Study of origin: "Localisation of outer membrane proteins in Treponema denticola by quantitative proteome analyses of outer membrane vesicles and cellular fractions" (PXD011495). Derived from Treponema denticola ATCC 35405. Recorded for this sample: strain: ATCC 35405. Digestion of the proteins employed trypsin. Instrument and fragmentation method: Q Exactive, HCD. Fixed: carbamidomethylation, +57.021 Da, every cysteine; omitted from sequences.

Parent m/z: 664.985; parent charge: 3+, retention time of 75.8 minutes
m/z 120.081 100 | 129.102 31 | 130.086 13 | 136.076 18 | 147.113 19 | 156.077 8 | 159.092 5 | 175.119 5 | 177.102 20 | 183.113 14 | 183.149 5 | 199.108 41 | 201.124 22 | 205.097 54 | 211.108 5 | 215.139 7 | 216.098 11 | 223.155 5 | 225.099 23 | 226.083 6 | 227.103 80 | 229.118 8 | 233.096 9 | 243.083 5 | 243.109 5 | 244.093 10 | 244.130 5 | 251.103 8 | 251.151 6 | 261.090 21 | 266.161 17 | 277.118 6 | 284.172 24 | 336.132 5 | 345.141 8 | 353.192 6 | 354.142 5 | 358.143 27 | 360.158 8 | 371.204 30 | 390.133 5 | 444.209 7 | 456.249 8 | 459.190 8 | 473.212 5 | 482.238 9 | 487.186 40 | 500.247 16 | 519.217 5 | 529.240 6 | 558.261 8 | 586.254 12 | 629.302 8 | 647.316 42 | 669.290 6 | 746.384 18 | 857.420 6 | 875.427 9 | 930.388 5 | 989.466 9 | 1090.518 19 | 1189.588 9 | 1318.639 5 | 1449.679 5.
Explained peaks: y1 +K at 147.113, y2 +H at 284.172, y3 +S at 371.204, y4 +E at 500.247, y5 +F at 647.316, y6 +V at 746.384, y7 +E at 875.427, y8 +N at 989.466, y9 +T at 1090.518, y10 +V at 1189.588, y11 +E at 1318.639, y12 +M at 1449.679, b2 +FG at 205.097, y1-H2O at 129.102, y1-NH3 at 130.086, y2-H2O at 266.161, y3-H2O at 353.192, y4-H2O at 482.238, y5-H2O at 629.302, y7-H2O at 857.420, a2 at 177.102, internal-VT-H2O at 183.113, internal-PE-CO at 199.108, internal-VT at 201.124, internal-EV-H2O at 211.108, internal-TN at 216.098, internal-SH at 225.099, internal-NE-H2O at 226.083, internal-PE at 227.103, internal-EV at 229.118, internal-EM-CO at 233.096, internal-NE at 244.093, internal-EM at 261.090, internal-FE at 277.118, internal-ESH-H2O at 336.132, internal-TNE at 345.141, internal-ESH at 354.142, internal-PEM at 358.143, internal-MEV at 360.158, internal-EME at 390.133, internal-EVTN at 444.209, internal-PEME at 487.186, internal-PEMEV at 586.254, immonium F at 120.081
Peptide call: FGLPEMEVTNEVFESHK
Probability: 0.99
Lower-ranked matches: -
PTMs: none
Elemental formula: C89H133N21O29S
Calculated monoisotopic mass: 1991.9299 Da
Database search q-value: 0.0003
Protein: Ornithine carbamoyltransferase, catabolic (arcB, Q73P70)
Residues: 299-315
Organism: Treponema denticola